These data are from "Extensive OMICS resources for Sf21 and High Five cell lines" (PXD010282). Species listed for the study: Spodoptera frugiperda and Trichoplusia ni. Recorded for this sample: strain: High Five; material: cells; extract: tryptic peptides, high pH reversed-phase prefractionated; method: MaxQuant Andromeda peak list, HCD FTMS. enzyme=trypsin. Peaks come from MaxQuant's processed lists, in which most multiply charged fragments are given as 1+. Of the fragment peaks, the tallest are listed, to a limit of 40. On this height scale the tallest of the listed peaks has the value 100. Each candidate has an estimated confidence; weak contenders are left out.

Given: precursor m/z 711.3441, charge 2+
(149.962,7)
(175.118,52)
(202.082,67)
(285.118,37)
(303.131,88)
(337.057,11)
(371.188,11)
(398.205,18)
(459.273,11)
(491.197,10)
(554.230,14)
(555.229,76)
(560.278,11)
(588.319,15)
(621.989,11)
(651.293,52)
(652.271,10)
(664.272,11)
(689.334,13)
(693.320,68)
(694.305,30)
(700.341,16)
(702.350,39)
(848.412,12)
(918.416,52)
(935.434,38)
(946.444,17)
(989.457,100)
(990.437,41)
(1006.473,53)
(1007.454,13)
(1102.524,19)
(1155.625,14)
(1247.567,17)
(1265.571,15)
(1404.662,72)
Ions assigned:
175.118,y1
202.082,b2
285.118,b3-H2O
303.131,b3
398.205,b4-H2O
459.273,y4
560.278,y10^2+
588.319,y5
700.341,y6-NH3
848.412,y7
918.416,y8-NH3
935.434,y8
989.457,y9-NH3
1006.473,y9
1102.524,y10-NH3
1247.567,b12
Candidate: SNTIASMEEAGRR (0.99)
PTMs: none | Molecular formula: C55H96N20O22S | Calculated mass: 1420.6729 Da | Bonds covered: 8 of 12 | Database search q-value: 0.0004